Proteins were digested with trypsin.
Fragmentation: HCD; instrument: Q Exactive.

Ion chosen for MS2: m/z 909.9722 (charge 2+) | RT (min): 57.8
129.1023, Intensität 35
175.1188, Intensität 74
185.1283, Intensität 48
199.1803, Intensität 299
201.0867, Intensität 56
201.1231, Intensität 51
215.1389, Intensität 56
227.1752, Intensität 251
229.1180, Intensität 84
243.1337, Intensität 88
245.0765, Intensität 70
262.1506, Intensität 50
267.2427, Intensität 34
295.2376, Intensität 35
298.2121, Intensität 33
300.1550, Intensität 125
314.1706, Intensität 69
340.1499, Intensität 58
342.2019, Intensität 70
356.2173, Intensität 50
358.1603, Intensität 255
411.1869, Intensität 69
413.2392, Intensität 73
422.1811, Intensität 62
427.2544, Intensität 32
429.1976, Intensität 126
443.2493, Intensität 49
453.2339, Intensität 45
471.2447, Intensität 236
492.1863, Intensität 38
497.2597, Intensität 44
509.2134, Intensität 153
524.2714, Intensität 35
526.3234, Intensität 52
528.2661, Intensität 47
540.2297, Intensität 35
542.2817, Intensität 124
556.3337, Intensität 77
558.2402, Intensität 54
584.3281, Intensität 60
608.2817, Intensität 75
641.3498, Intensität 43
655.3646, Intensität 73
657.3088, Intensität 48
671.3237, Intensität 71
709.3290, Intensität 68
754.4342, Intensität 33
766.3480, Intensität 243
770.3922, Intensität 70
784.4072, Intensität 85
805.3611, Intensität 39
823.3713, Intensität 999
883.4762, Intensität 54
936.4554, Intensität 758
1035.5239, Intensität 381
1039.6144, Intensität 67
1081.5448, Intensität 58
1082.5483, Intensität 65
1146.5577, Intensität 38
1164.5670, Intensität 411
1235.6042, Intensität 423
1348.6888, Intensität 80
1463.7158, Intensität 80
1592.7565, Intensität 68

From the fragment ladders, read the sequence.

A precursor at m/z 909.9722 with charge 2+ means a neutral mass of 1817.930 Da.

The y ions, taken from the C-terminus, build up from water plus a proton (19.018):
y1 175.1188: +156.1010 = R
y2 262.1506: +87.0318 = S
y3 422.1811: +160.0305 = C(+57.02)
y4 509.2134: +87.0323 = S
y5 608.2817: +99.0683 = V
y6 709.3290: +101.0473 = T
y7 766.3480: +57.0190 = G
y8 823.3713: +57.0233 = G
y9 936.4554: +113.0841 = L/I
y10 1035.5239: +99.0685 = V
y11 1164.5670: +129.0431 = E
y12 1235.6042: +71.0372 = A
y13 1348.6888: +113.0846 = L/I
y14 1463.7158: +115.0270 = D
y15 1592.7565: +129.0407 = E
Interval from the last y ion to the full peptide (MH+): 226.18 = a mass that would fit L/I + L/I

b ladder, read from the N-terminal end, beginning with a proton (1.007):
b2 227.1752: +226.1679 = a mass that would fit L/I + L/I
b3 356.2173: +129.0421 = E
b4 471.2447: +115.0274 = D
b5 584.3281: +113.0834 = L/I
b6 655.3646: +71.0365 = A
b7 784.4072: +129.0426 = E
b8 883.4762: +99.0690 = V

Partial sequence: <gap 226.1679>EDLAEVLGGTVSC(+57.02)SR. L stands for leucine or isoleucine, which have the same mass.

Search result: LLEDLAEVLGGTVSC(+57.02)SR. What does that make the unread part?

226.1679 Da is LL, whose residues add up to 226.168.
Peptide mass: 1817.919 Da (calculated).

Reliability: firm, 99%
Annotation:
y1: 175.1188
y2: 262.1506
y3: 422.1811
y4: 509.2134
y5: 608.2817
y6: 709.3290
y7: 766.3480
y8: 823.3713
y9: 936.4554
y10: 1035.5239
y11: 1164.5670
y12: 1235.6042
y13: 1348.6888
y14: 1463.7158
y15: 1592.7565
b2: 227.1752
b3: 356.2173
b4: 471.2447
b5: 584.3281
b6: 655.3646
b7: 784.4072
b8: 883.4762
y4-NH3: 492.1863
y8-H2O: 805.3611
y11-H2O: 1146.5577
b4-H2O: 453.2339
a2: 199.1803
a4: 443.2493
a5: 556.3337
int. LA: 185.1283
int. AE: 201.0867
int. TV: 201.1231
int. LE-CO: 215.1389
int. DL: 229.1180
int. LE: 243.1337
int. ED: 245.0765
int. DLA: 300.1550
int. LAE: 314.1706
int. LED-H2O: 340.1499
int. EVL: 342.2019
int. LED: 358.1603
int. LAEV: 413.2392
int. EDLA: 429.1976